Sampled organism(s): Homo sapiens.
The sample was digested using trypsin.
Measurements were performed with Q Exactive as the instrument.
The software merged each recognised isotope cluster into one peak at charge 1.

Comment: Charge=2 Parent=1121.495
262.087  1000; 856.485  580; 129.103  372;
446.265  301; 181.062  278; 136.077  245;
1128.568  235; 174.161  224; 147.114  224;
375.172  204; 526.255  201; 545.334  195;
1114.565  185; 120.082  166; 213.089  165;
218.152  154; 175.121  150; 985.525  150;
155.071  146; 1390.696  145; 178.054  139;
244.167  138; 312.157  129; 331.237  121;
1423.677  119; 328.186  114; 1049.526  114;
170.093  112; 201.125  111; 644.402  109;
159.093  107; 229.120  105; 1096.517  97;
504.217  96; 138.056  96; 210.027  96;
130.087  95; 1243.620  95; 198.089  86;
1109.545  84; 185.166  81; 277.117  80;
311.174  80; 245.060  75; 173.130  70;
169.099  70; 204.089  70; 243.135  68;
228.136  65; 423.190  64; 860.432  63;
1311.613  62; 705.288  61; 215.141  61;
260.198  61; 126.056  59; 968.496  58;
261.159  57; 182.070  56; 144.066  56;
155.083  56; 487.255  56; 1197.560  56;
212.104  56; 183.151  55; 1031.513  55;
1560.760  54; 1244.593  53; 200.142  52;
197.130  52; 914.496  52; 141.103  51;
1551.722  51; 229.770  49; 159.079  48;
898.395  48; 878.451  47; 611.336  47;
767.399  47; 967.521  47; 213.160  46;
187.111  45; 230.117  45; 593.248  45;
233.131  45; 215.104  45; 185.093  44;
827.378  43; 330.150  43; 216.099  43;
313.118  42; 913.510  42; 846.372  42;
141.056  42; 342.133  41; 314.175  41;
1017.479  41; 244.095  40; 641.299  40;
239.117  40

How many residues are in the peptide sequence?
Length: 19 residues.

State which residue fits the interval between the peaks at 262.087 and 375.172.
Observed 113.085, residue mass 113.084, matched to leucine or isoleucine (L/I).

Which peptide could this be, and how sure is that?
NM(ox)IENSM(ox)FEEEPDVVDLAK - 99%

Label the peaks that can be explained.
262.087: b2+
856.485: y8+
129.103: y1-H2O+
446.265: y4+
147.114: y1+
375.172: b3+
526.255: internal PDVVD
545.334: y5+
1114.565: y10+
120.082: imm. F
218.152: y2+
985.525: y9+
1390.696: y12+
312.157: internal PDV
331.237: y3+
201.125: y2-NH3+
644.402: y6+
504.217: b4+
130.087: y1-NH3+
1243.620: y11+
198.089: b2-CH4SO+
311.174: b3-CH4SO+
245.060: b2-NH3+
705.288: b6+
968.496: y9-NH3+
1560.760: y14-CH4SO+
200.142: y2-H2O+
967.521: y9-H2O+
342.133: internal EPD
314.175: internal DVV
641.299: b6-CH4SO+

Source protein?
Leucyl-cystinyl aminopeptidase (LNPEP, Q9UIQ6), residues 14 to 32.

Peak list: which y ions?
y1, y2, y3, y4, y5, y6, y8, y9, y10, y11 and y12.

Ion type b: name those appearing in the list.
b2, b3, b4 and b6.